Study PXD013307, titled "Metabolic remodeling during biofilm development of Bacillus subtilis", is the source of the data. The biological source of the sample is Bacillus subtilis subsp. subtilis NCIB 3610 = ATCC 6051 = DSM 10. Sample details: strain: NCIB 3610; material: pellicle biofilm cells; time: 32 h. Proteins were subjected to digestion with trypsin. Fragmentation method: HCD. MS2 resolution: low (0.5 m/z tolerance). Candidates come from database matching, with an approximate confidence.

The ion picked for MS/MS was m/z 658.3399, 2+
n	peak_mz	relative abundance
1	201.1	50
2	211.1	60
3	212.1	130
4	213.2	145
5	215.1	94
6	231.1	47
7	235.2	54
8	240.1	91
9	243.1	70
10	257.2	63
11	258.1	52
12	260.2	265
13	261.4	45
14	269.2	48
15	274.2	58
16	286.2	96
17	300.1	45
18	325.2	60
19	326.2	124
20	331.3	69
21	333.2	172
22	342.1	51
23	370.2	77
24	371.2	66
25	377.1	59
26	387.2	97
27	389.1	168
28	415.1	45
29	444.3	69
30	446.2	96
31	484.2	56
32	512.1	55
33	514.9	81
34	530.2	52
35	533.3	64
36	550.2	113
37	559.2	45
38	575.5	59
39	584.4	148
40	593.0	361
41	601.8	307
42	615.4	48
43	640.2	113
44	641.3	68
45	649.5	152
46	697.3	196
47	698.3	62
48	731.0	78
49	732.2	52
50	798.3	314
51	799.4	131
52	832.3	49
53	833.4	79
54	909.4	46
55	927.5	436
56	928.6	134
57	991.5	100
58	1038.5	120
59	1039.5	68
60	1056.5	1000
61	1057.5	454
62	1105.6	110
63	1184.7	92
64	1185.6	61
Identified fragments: 274.2 = y_2 +VR, 387.2 = y_3 +L, 550.2 = y_4 +Y, 697.3 = y_5 +F, 798.3 = y_6 +T, 927.5 = y_7 +E, 1056.5 = y_8 +E, 1184.7 = y_9 +K, 593.0 = y_9++, 260.2 = b_2 +MK, 389.1 = b_3 +E, 257.2 = y_2-NH3, 370.2 = y_3-NH3, 533.3 = y_4-NH3, 909.4 = y_7-H2O, 1038.5 = y_8-H2O, 243.1 = b_2-NH3, 649.5 = precursor-H2O++, 698.3 = y_5 M+1, 799.4 = y_6 M+1, 928.6 = y_7 M+1, 1057.5 = y_8 M+1, 1185.6 = y_9 M+1
Top candidate: MKEETFYLVR [0.99]
Intensity explained: 58%; Bonds covered: 8 of 9; Protein: UPF0735 ACT domain-containing protein YszB (yszB, P21204); Order not fixed by the main ion series: V9-R10